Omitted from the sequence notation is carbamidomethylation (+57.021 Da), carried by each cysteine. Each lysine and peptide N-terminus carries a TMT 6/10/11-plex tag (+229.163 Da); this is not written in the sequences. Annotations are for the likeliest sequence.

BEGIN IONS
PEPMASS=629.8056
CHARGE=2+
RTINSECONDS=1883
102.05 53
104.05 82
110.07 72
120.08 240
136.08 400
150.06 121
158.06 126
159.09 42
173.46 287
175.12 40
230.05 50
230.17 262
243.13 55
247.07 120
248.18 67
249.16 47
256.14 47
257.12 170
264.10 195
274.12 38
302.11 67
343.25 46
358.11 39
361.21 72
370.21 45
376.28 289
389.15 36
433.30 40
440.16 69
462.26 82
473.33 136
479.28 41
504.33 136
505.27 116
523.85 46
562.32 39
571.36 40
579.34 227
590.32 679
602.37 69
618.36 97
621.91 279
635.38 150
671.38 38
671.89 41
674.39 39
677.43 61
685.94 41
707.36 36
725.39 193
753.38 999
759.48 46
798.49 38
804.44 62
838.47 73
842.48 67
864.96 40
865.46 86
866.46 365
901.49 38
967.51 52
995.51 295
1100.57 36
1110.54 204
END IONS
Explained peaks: 150.06 y1 | 264.10 y2 | 361.21 b1 | 462.26 b2 | 590.32 b3 | 753.38 b4 | 866.46 b5 | 995.51 b6 | 247.07 y2-NH3 | 562.32 a3 | 725.39 a4 | 838.47 a5 | 967.51 a6 | 243.13 int. LE | 102.05 Imm-E | 104.05 Imm-M | 136.08 Imm-Y | 230.17 whole tag
Shortlist:
1. MTQYLENM (99%)
Elemental formula: C51[13C]4H88N11[15N]O17S2; Backbone bonds with an ion: 7 of 7; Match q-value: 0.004; Protein's organism: Homo sapiens; Neutral mass: 1257.597 Da

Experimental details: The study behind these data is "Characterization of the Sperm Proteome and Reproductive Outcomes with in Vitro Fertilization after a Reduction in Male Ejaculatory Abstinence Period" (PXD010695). The sample originates from Homo sapiens. Sperm proteins digested with trypsin; label-free LC-MS/MS proteomics and analysis of lysine modifications (trimethyl, butyryl, propionyl, malonyl). Sample conditions: material: sperm from semen; clinical group: normal. The sample was digested using trypsin. Recorded with HCD fragmentation (instrument: Orbitrap Fusion).